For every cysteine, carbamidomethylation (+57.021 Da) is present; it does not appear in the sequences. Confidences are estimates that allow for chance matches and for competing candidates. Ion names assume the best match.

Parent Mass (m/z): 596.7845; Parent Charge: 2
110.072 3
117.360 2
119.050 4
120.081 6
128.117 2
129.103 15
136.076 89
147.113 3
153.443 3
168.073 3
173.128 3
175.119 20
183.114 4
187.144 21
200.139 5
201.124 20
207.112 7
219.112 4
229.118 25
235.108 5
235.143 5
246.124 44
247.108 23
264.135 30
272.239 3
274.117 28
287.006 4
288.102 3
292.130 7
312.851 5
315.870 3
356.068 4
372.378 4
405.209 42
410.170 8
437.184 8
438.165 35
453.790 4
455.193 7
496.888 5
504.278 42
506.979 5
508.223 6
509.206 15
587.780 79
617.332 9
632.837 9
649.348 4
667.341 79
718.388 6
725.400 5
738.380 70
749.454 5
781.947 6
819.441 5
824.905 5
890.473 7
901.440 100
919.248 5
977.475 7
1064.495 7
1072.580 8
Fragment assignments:
* 901.440 = y7
* 136.076 = imm. Y
* 587.780 = parent-H2O^2
* 667.341 = y5
* 738.380 = y6
* 504.278 = y4
* 405.209 = y3
* 438.165 = b3-NH3
* 264.135 = a2
* 274.117 = b2-H2O
* 201.124 = int(VT)
* 175.119 = y1
* 509.206 = b4-NH3
* 437.184 = b3-H2O
* 292.130 = b2
* 207.112 = int(YA-CO)
* 455.193 = b3
* 508.223 = b4-H2O
* 235.108 = int(YA)
* 183.114 = int(VT-H2O)
* 173.128 = int(VT-CO)
What it could be:
1) QYYAYVTER (high)
Elemental formula: C55H77N13O17; Precursor mass error: -1.3 ppm; Explained intensity: 70%; Bonds covered: 6 of 8; Residues the ladder does not order: Q1-Y2, T7-E8

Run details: The sample derives from Homo sapiens. Fragmentation was carried out by HCD.